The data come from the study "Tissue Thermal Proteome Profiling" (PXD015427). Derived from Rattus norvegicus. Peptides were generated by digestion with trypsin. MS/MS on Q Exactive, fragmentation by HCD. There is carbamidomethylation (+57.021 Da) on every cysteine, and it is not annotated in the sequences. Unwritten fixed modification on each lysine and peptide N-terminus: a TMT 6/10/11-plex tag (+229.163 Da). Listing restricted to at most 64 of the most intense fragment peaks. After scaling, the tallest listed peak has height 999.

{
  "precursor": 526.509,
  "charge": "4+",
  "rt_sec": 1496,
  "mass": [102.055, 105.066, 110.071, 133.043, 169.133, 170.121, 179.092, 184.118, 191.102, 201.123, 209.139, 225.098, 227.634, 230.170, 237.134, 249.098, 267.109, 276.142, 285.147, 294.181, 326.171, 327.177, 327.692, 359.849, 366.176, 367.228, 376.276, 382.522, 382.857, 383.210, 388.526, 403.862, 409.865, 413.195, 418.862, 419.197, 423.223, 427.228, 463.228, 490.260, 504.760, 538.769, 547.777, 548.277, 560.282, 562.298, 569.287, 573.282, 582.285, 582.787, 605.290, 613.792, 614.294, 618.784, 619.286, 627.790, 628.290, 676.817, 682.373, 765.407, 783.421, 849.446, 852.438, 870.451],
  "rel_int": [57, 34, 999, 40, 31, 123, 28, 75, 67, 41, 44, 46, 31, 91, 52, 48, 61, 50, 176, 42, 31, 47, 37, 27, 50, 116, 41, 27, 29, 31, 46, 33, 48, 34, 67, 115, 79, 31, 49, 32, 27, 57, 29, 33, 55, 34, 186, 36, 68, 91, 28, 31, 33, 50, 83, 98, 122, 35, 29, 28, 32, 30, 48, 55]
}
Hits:
1) HSDITSHSCPPVEHVTA (0.99)
Observed mass: 2102.007 Da | Stretches of unproven order: H7-S8, P10-E13, T16-A17
Assignments:
102.055,immonium E
110.071,immonium H
133.043,immonium C(cam)
184.118,b_1++
191.102,y_2
201.123,int(VT)
209.139,int(HV-CO)
225.098,int(SH)
227.634,b_2++
230.170,cleaved tag
237.134,int(HV)
249.098,int(EH-H2O)
267.109,int(EH)
276.142,b_3-H2O++
285.147,b_3++
294.181,int(PPV)
326.171,int(PVE)
366.176,int(VEH)
367.228,b_1
383.210,b_5-H2O++
413.195,y_15++++
418.862,b_9+++
423.223,int(PPVE)
427.228,y_4
463.228,int(PVEH)
538.769,b_8-H2O++
547.777,b_8++
548.277,b_8++ isotope
560.282,int(PPVEH)
562.298,int(PVEHV)
569.287,b_3
605.290,b_14+++
618.784,b_9-H2O++
627.790,b_9++
628.290,b_9++ isotope
682.373,b_4
765.407,b_5-H2O
783.421,b_5
849.446,y_8
852.438,b_6-H2O
870.451,b_6